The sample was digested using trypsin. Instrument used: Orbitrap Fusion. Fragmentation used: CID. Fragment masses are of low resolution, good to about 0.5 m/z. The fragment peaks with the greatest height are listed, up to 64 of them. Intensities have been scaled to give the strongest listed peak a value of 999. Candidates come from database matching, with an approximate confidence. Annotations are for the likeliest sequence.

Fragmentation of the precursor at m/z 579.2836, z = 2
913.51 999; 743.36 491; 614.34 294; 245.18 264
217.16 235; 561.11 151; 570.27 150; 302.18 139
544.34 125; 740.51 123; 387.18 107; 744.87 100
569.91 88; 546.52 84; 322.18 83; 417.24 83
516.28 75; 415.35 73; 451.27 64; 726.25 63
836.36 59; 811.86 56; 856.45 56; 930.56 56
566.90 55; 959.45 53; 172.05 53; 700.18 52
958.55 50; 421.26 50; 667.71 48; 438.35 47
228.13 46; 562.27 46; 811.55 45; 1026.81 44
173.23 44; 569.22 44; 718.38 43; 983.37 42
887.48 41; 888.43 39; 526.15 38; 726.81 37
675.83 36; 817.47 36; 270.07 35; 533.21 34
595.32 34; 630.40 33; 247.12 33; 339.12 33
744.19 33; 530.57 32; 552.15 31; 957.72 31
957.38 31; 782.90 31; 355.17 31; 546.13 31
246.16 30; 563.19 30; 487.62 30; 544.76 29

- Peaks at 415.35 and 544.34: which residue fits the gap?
  Peak-to-peak difference 128.99; matches glutamate (E), residue mass 129.04.

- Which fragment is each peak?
  217.16 → a2
245.18 → b2
302.18 → b3
322.18 → y2
387.18 → a4
415.35 → b4
451.27 → y3
516.28 → a5
544.34 → b5
570.27 → parent-H2O++
614.34 → y4
743.36 → y5
744.19 → y5 M+1
836.36 → b7
856.45 → y6
913.51 → y7

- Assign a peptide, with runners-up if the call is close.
  MLGLEYEFR [0.99]

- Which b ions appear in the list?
  b2, b3, b4, b5 and b7.